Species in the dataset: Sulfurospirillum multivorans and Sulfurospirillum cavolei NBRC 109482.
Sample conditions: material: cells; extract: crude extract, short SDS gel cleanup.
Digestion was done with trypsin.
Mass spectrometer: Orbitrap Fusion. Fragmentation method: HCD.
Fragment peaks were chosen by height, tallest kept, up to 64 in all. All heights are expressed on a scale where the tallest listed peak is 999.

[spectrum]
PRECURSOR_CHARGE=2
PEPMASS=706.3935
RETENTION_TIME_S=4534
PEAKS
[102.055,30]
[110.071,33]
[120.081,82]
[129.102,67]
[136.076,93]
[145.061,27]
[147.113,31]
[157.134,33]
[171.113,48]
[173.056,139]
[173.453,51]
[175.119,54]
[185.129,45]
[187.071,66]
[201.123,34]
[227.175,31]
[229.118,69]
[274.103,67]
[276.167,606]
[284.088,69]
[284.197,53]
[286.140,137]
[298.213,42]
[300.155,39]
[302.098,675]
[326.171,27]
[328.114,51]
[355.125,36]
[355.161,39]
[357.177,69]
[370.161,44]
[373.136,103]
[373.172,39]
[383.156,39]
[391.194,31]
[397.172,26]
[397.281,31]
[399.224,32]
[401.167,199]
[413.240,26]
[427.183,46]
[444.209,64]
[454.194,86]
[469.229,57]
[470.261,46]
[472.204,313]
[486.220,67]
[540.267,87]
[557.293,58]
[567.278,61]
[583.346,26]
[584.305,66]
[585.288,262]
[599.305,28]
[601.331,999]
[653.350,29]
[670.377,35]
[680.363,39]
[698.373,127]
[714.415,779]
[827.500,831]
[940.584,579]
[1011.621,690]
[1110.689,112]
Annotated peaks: 175.119: y1 +R, 276.167: y2 +T, 391.194: y3 +D, 601.331: y5 +PL, 714.415: y6 +L, 827.500: y7 +L, 940.584: y8 +L, 1011.621: y9 +A, 1110.689: y10 +V, 173.056: b2 +DG, 302.098: b3 +E, 401.167: b4 +V, 472.204: b5 +A, 585.288: b6 +L, 698.373: b7 +L, 584.305: y5-NH3, 284.088: b3-H2O, 383.156: b4-H2O, 454.194: b5-H2O, 567.278: b6-H2O, 680.363: b7-H2O, 145.061: a2, 274.103: a3, 373.172: a4, 444.209: a5, 557.293: a6, 670.377: a7, 157.134: internal AL-CO, 171.113: internal VA, 185.129: internal AL, 187.071: internal GE, 201.123: internal EV-CO, 227.175: internal LL, 229.118: internal EV, 284.197: internal VAL, 286.140: internal GEV, 298.213: internal ALL, 300.155: internal EVA, 326.171: internal PLD, 357.177: internal GEVA, 397.281: internal VALL, 413.240: internal EVAL, 102.055: imm E
Top candidate: DGEVALLLPLDTR
Posterior probability: 99%
Matched intensity: 88%
Bonds covered: 10 of 12
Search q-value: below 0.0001
Organism: Sulfurospirillum multivorans
Precursor neutral mass: 1410.772 Da
Residues whose order the peaks leave open: D1-G2, P9-L10